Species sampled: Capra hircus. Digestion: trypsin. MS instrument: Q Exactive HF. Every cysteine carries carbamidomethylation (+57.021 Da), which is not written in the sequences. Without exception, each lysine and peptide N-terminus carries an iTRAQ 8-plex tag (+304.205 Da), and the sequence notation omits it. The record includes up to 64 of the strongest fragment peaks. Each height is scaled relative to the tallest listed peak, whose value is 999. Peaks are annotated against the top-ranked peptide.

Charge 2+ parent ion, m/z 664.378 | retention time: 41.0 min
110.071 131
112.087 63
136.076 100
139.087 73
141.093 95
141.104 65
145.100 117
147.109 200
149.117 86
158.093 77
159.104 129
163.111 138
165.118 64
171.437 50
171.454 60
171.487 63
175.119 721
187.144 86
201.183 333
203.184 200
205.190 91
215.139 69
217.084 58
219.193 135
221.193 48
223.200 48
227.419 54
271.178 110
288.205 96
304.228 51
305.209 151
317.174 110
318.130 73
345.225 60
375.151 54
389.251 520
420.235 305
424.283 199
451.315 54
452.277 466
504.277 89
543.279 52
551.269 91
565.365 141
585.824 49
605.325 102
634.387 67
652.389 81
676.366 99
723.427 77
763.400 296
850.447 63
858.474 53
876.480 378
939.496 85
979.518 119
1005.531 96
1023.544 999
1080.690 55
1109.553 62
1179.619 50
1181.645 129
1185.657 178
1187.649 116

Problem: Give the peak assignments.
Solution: 112.087 immonium R-NH3, 158.093 y(1)-NH3, 175.119 y(1), 187.144 int(TI-CO), 215.139 int(TI), 217.084 int(TD), 271.178 y(2)-NH3, 288.205 y(2), 318.130 int(TDT), 375.151 int(SATD), 389.251 y(3), 424.283 a(1), 452.277 b(1), 504.277 y(4), 565.365 b(2), 605.325 y(5), 634.387 b(3)-H2O, 652.389 b(3), 676.366 y(6), 723.427 b(4), 763.400 y(7), 858.474 y(8)-H2O, 876.480 y(8), 939.496 b(6)

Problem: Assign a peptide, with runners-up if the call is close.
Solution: FISATDTIR
Certainty: high, 99%
Lower-ranked matches: -

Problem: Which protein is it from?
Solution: Vacuolar protein sorting-associated protein 51 homolog (VPS51, A0A452FZQ5), residues 114 to 122; it is shared, with other genes numbering 1.